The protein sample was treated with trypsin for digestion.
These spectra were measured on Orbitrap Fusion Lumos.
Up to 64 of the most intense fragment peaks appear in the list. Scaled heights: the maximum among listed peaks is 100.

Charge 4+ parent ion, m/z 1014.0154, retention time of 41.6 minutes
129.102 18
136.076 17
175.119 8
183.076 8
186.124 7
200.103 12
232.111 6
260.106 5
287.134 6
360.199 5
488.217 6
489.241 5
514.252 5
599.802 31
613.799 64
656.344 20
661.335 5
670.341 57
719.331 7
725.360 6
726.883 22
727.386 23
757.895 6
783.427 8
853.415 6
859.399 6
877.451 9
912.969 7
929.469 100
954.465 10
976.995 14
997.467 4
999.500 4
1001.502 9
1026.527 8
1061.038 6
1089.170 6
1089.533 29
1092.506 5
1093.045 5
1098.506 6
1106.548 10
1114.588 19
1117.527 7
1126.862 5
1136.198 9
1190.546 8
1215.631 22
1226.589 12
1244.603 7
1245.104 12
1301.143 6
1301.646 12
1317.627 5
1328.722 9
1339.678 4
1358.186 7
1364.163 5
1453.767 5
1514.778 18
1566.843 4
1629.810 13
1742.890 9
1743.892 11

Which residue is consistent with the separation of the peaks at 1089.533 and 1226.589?
The observed gap, 137.056, agrees with the residue mass of histidine (H), 137.059.

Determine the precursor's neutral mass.
4052.032 Da, the result of (m/z minus 1.00728) times 4.

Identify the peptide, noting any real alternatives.
AQSLASRYPDHLIIGSDQVC(cam)VLDGEITGKPLTEENAR
Reliability: high, 99%

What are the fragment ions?
175.119 y1 +R, 360.199 y3 +NA, 489.241 y4 +E, 719.331 y6 +TE, 929.469 y8 +PL, 1114.588 y10 +GK, 1215.631 y11 +T, 1328.722 y12 +I, 1514.778 y14 +GE, 757.895 y14++, 1629.810 y15 +D, 1742.890 y16 +L, 1001.502 y18++ +C(cam)V, 1244.603 y23++, 1301.143 y24++ +I, 200.103 b2 +AQ, 287.134 b3 +S, 877.451 b8, 1089.533 b10 +PD, 1226.589 b11 +H, 613.799 b11++, 1339.678 b12 +L, 670.341 b12++, 726.883 b13++ +I, 783.427 b14++ +I, 912.969 b17++ +GSD, 976.995 b18++ +Q, 1026.527 b19++ +V, 1106.548 b20++ +C(cam), 999.500 b28+++, 599.802 y11-NH3++, 656.344 y12-NH3++, 183.076 b2-NH3, 661.335 b12-H2O++, 186.124 int GK, 232.111 int VC(cam)-CO, 260.106 int VC(cam), 488.217 int C(cam)VLD, 136.076 Imm-Y, 727.386 b13++ isotope, 1245.104 y23++ isotope, 1301.646 y24++ isotope, 1743.892 y16 isotope

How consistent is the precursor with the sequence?
The calculated m/z comes out at 1014.0141, for an error of +1.3 ppm.

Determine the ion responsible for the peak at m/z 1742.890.
The peak at m/z 1742.890 is assigned to y16, which represents the last 16 residues (LDGEITGKPLTEENAR), charge 1+.

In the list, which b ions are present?
b2, b3, b8, b10, b11, b12, b13, b14, b17, b18, b19, b20 and b28.